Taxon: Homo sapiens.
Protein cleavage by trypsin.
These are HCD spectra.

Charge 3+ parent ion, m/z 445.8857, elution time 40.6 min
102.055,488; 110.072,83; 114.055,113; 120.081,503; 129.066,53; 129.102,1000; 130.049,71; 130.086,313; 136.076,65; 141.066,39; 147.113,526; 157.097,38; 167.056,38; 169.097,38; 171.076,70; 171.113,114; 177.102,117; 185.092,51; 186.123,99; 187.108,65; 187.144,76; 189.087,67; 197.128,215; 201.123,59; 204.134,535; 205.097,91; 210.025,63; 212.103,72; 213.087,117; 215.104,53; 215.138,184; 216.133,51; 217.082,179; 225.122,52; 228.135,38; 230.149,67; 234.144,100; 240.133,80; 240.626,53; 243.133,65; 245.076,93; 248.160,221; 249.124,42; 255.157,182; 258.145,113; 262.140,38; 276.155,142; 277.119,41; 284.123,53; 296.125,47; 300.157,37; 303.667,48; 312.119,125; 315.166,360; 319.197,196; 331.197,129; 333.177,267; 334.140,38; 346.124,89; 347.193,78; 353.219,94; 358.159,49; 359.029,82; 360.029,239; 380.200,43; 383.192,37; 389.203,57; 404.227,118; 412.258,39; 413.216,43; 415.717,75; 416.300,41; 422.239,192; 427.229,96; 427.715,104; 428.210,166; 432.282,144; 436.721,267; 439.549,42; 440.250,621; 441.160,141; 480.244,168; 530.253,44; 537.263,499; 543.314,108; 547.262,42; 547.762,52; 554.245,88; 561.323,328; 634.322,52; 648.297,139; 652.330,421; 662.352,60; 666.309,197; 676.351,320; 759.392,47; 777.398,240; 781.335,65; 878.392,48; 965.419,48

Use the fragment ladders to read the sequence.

Neutral precursor mass: 1334.635 Da, from m/z 445.8857 at charge 3+.

For the y series, read from the C-terminus and start from water plus a proton (19.018):
y1 147.113: +128.095 = K
y2 204.134: +57.021 = G
y3 333.177: +129.043 = E
y4 480.244: +147.067 = F
y5 537.263: +57.019 = G
y6 666.309: +129.046 = E
y7 781.335: +115.026 = D
y8 878.392: +97.057 = P
y9 965.419: +87.027 = S
MH+ - last y ion: 370.22 = an unassigned stretch

These singly charged ions give only part of the sequence: (370.22 Da)SPDEGFEGK.

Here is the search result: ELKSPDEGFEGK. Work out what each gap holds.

The gap of 370.22 is ELK, calculated 370.222.
Whole peptide: calculated 1334.635 Da, measured 1334.635.

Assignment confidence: very strong, 99%
Identified fragments:
a_1+	102.06
imm F	120.08
y_1-H2O+	129.10
y_1-NH3+	130.09
y_1+	147.11
int. SP-CO	157.10
int. GF-CO	177.10
int. SP	185.09
y_2-H2O+	186.12
y_2-NH3+	187.11
y_2+	204.13
int. GF	205.10
int. PD	213.09
a_2+	215.14
int. KS	216.13
int. DE-CO	217.08
b_2-H2O+	225.12
y_4++	240.63
b_2+	243.13
int. DE	245.08
int. FE-CO	249.12
int. FE	277.12
y_3-H2O+	315.17
y_3+	333.18
int. EGF	334.14
b_3-H2O+	353.22
int. KSPD	428.21
b_4-H2O+	440.25
y_4+	480.24
y_5+	537.26
y_10++	547.26
y_10++ isotope	547.76
y_6-H2O+	648.30
b_6-H2O+	652.33
y_6+	666.31
y_7+	781.34
y_8+	878.39
y_9+	965.42